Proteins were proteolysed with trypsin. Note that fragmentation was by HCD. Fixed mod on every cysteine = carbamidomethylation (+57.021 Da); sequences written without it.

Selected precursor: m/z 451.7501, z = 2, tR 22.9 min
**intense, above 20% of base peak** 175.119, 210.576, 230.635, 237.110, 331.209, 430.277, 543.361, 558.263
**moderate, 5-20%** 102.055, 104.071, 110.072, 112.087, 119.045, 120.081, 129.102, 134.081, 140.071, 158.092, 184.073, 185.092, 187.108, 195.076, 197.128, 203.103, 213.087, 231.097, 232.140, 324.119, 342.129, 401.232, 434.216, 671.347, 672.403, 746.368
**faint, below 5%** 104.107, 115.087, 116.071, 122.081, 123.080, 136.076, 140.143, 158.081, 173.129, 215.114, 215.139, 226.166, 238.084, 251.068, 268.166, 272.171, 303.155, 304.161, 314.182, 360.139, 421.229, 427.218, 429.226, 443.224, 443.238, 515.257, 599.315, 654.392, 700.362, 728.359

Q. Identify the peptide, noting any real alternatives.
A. ETEIVVGR
ID confidence: 0.99

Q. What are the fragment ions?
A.
ion	m/z
a1	102.055
immonium R-NH3	112.087
y1-NH3	158.092
y1	175.119
a2	203.103
b2-H2O	213.087
y2-NH3	215.114
b2	231.097
y2	232.140
y3-NH3	314.182
y3	331.209
b3-H2O	342.129
b3	360.139
y4	430.277
precursor-NH3²⁺	443.238
y5	543.361
y6-H2O	654.392
y6	672.403

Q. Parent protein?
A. Vitellogenin-2 (VTG2, P02845, Gallus gallus), residues 903 to 910 (shared; other genes: 1).

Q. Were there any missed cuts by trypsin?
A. Missed sites: 0.

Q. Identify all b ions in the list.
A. b2 and b3.

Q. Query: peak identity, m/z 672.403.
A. The identity of the m/z 672.403 peak is y6: the last 6 residues (EIVVGR), charge 1+.